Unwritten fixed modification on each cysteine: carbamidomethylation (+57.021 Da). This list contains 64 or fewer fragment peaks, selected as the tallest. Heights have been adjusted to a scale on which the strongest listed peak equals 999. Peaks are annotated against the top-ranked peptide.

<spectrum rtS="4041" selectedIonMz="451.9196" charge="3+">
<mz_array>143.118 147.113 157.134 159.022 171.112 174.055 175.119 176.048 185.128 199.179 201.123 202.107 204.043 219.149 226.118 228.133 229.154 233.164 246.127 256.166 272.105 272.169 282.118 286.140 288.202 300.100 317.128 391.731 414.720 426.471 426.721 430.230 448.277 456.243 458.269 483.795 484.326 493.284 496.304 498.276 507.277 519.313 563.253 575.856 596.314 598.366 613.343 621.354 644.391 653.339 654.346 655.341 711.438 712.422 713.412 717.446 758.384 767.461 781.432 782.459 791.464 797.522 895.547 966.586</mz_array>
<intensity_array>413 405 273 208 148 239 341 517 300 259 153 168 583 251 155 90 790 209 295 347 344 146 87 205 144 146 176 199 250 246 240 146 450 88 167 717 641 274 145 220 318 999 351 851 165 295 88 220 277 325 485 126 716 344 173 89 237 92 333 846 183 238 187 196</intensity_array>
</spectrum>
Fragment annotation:
y1 +K: 147.113
y7: 782.459
y7++: 391.731
y8 +L: 895.547
y8++: 448.277
y9 +A: 966.586
y9++: 483.795
y10++ +A: 519.313
y11++ +L: 575.856
b1 +[Carbamyl]-C: 204.043
b2 +L: 317.128
y2-NH3: 201.123
a1: 176.048
internal LAA: 256.166
Candidates, best first:
* [Carbamyl]-CLAALASLRHAK (prob. 99%)
PTMs: carbamylation on the N-terminus | Formula: C57H100N20O16S | Calculated mass: 1352.7347 Da | Share of listed intensity explained: 34% | Cleavages seen: 6 of 11 | Protein match: Interleukin enhancer-binding factor 3 (ILF3, Q12906) | Residues: 203-214 | Observed mass: 1352.737 Da

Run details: Source organism: Homo sapiens. The sample: strain: NB4; material: cells; medium: RPMI-1640; method: label-free nanoLC-MS/MS, Q Exactive, Top10 HCD. Protein cleavage by trypsin. Fragmentation mode: HCD.